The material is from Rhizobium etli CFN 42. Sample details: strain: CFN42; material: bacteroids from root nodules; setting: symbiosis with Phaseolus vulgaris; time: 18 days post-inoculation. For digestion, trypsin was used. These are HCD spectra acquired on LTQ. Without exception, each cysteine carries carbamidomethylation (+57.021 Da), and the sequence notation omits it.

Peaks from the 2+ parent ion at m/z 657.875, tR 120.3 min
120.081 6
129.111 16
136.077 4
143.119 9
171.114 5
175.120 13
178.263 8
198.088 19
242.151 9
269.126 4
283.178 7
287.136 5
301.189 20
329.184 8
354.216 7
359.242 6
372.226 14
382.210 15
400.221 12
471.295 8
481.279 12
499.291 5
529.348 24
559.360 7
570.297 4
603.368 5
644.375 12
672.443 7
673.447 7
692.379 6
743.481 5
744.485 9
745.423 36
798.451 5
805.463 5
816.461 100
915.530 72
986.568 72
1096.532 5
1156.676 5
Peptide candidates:
1. GTGLAVATDGLALR (confidence 0.99)
Mods: none
Formula: C56H99N17O19
Monoisotopic mass: 1313.7303 Da
From protein: Hypothetical conserved protein (RHE_CH02538, Q2K773)
Location: 77-90
Species: Rhizobium etli
Neutral mass: 1313.735 Da
Order not shown by the fragments: G1-T2, G3-L4, G10-L11, A12-L13
Annotated peaks: {"int. GL-CO": 143.12, "int. GL": 171.11, "y1": 175.12, "b3-H2O": 198.09, "int. GLA": 242.15, "a4": 301.19, "b4": 329.18, "y3": 359.24, "a5": 372.23, "b5-H2O": 382.21, "b5": 400.22, "a6": 471.30, "b6-H2O": 481.28, "b6": 499.29, "y5": 529.35, "y6": 644.38, "y7": 745.42, "y8-H2O": 798.45, "y8": 816.46, "y9": 915.53, "y10": 986.57, "y12": 1156.68}